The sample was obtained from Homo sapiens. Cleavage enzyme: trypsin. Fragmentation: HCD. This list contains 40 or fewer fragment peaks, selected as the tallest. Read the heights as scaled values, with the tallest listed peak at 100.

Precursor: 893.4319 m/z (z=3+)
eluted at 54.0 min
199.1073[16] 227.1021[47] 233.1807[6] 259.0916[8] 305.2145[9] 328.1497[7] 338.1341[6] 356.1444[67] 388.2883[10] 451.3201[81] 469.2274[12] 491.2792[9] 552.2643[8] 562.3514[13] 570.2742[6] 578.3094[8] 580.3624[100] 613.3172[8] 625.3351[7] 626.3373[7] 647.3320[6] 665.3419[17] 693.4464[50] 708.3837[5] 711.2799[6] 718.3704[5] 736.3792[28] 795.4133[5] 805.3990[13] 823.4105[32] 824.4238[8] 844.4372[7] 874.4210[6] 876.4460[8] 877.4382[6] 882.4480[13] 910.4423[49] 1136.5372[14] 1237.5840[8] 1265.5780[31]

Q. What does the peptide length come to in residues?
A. A total of 19 residues.

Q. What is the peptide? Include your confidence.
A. (tmtpro)-GESSASSPEEPEEITC(triox)LEK(tmtpro) (confidence 90%)

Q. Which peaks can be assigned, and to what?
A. 199.11 [int(PE-CO)] | 227.10 [int(PE)] | 259.09 [int(EE)] | 305.21 [cleaved tag] | 338.13 [int(PEE-H2O)] | 356.14 [int(PEE)] | 451.32 [y1] | 469.23 [int(PEEI)] | 491.28 [b2] | 562.35 [y2-H2O] | 570.27 [int(PEEIT)] | 578.31 [b3] | 580.36 [y2] | 647.33 [b4-H2O] | 665.34 [b4] | 693.45 [y3] | 708.38 [a5] | 711.28 [int(PEEPEE)] | 718.37 [b5-H2O] | 736.38 [b5] | 795.41 [a6] | 805.40 [b6-H2O] | 823.41 [b6] | 844.44 [y4] | 882.45 [a7] | 910.44 [b7] | 1136.54 [b9] | 1237.58 [a10] | 1265.58 [b10]

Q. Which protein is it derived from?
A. A-kinase anchor protein 12 (AKAP12, Q02952), residues 563 to 581.

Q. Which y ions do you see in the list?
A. y1, y2, y3 and y4.

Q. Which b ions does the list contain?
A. b2, b3, b4, b5, b6, b7, b9 and b10.